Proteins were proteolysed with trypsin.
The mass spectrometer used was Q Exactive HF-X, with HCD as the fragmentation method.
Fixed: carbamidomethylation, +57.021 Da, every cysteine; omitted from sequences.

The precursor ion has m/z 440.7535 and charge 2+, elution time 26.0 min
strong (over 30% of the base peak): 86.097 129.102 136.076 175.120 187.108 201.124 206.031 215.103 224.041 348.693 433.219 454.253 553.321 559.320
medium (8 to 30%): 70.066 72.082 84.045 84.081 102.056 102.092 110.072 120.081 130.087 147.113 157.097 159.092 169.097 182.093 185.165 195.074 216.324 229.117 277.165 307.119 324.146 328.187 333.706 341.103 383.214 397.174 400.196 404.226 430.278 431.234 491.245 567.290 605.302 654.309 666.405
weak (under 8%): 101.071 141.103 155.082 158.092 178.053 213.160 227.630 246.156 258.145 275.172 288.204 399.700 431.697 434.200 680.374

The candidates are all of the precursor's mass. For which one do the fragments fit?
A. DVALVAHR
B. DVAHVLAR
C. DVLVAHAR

C, i.e. DVLVAHAR.

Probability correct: 99%
Fragment annotation: V immonium (72.082), L/I immonium (86.097), H immonium (110.072), y1-NH3 (158.092), y1 (175.120), a2 (187.108), b2 (215.103), y4++ (227.630), y2 (246.156), y5++ (277.165), b3 (328.187), y6++ (333.706), y3 (383.214), y4 (454.253), y5 (553.321), y6 (666.405)